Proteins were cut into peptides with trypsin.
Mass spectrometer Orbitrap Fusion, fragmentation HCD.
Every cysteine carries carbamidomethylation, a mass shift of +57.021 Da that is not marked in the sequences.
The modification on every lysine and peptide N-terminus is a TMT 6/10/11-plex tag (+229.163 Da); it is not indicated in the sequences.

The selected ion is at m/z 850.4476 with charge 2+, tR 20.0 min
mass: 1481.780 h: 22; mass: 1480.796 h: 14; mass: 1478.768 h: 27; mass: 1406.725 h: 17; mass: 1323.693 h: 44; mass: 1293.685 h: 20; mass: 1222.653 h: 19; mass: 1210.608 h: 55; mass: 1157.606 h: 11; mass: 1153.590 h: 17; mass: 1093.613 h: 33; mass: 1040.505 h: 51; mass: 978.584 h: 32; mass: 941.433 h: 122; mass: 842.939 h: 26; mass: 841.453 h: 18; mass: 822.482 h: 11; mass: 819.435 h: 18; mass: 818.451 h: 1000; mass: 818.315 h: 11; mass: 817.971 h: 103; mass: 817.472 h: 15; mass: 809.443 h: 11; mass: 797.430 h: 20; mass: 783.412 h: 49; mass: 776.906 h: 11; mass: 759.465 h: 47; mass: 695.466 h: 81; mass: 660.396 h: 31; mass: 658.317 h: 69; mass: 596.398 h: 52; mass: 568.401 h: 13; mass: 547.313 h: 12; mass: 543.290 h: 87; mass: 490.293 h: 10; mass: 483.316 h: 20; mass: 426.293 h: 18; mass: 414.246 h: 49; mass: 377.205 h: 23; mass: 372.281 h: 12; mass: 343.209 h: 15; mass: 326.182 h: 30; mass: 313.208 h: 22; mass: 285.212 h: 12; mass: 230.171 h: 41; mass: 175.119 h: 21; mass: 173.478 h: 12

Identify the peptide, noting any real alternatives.
M[Oxidation]LGIVPADDEAPAR (99%)

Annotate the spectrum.
175.119 y1; 343.209 y3; 414.246 y4; 543.290 y5; 658.317 y6; 941.433 y9; 1040.505 y10; 1153.590 y11; 1210.608 y12; 1323.693 y13; 377.205 b1; 490.293 b2; 547.313 b3; 660.396 b4; 759.465 b5; 1157.606 b9; 326.182 y3-NH3; 426.293 b2-CH4SO; 483.316 b3-CH4SO; 596.398 b4-CH4SO; 695.466 b5-CH4SO; 978.584 b8-CH4SO; 1093.613 b9-CH4SO; 1222.653 b10-CH4SO; 1293.685 b11-CH4SO; 818.451 precursor-CH4SO++; 230.171 whole tag

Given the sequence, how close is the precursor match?
m/z (calc) = 850.4480; error = -0.4 ppm.

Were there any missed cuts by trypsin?
Missed cleavages: none.